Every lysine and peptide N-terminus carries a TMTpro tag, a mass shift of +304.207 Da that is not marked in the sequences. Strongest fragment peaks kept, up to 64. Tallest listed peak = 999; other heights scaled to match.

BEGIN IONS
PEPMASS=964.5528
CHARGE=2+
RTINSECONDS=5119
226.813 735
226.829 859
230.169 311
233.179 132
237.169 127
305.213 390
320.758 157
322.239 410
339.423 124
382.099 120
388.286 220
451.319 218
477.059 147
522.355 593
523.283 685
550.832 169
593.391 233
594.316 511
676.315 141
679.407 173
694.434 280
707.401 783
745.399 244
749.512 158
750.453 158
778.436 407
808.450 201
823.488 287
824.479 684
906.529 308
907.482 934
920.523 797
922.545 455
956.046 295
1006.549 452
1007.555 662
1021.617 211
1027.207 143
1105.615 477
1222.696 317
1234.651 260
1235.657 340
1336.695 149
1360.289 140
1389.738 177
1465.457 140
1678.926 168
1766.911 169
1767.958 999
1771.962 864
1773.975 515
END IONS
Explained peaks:
- 522.355: y2
- 593.391: y3
- 694.434: y4
- 823.488: y5
- 922.545: y6
- 1021.617: y7
- 523.283: b1
- 594.316: b2
- 707.401: b3
- 778.436: b4
- 907.482: b5
- 1006.549: b6
- 1105.615: b7
- 1234.651: b8
- 679.407: a3
- 956.046: precursor-17^2
- 305.213: tag ion
- 1235.657: b8 iso1
Putative peptide: W(diox)ALAEVVETAKA (90%)
Modified residues: dioxidation on W1
Calculated monoisotopic mass: 1927.0912 Da
Bond coverage: 10 of 11
Protein match: Small ribosomal subunit protein uS17 (rpsQ, Q6MJ23)
Residues: 78-89
Organism: Bdellovibrio bacteriovorus
Observed mass: 1927.091 Da

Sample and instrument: Cleavage enzyme: trypsin. What were the spectra measured on? Orbitrap Fusion Lumos.